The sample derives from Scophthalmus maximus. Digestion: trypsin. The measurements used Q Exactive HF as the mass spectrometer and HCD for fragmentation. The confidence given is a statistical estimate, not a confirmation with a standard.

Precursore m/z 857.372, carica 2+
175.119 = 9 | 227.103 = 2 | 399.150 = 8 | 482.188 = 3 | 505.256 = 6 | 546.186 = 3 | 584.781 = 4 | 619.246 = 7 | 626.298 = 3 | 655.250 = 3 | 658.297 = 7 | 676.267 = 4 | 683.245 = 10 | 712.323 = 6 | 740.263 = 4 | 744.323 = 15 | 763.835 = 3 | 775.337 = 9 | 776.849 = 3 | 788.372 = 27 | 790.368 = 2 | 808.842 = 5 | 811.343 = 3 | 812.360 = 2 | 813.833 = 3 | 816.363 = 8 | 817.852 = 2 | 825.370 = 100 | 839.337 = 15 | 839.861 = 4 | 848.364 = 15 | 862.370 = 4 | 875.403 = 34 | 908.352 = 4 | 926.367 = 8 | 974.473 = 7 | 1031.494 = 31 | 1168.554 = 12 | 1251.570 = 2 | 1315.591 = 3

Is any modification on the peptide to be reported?
Yes, the peptide is modified: oxidation on M5 and carbamidomethylation on C13.

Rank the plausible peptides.
PEGDM[Oxidation]HGVSPGEC[Carbamidomethyl]AVR
Match probability: 0.99
Alternative assignments: -

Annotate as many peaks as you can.
| m/z | ion |
|---|---|
| 175.12 | y1 |
| 227.10 | b2 |
| 399.15 | b4 |
| 482.19 | b5-CH4SO |
| 505.26 | y4 |
| 546.19 | b5 |
| 584.78 | y11++ |
| 619.25 | b6-CH4SO |
| 626.30 | y12-CH4SO++ |
| 655.25 | a6 |
| 658.30 | y12++ |
| 676.27 | b7-CH4SO |
| 683.25 | b6 |
| 712.32 | y14-CH4SO++ |
| 740.26 | b7 |
| 744.32 | y14++ |
| 775.34 | b8-CH4SO |
| 776.85 | y15-CH4SO++ |
| 788.37 | y7 |
| 808.84 | y15++ |
| 811.34 | a8 |
| 825.37 | precursor-CH4SO++ |
| 839.34 | b8 |
| 848.36 | precursor-H2O++ |
| 862.37 | b9-CH4SO |
| 875.40 | y8 |
| 908.35 | b9-H2O |
| 926.37 | b9 |
| 974.47 | y9 |
| 1031.49 | y10 |
| 1168.55 | y11 |
| 1315.59 | y12 |

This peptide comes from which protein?
Hcy-binding domain-containing protein (F2P81_014125, A0A6A4SN23), residues 223 to 238; it is shared, with other genes numbering 1.

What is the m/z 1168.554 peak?
The annotation at m/z 1168.554 is y11, which stands for the last 11 residues (HGVSPGECAVR), charge 1+.

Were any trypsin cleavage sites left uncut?
No, none.

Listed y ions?
y1, y4, y7, y8, y9, y10, y11, y12, y14 and y15.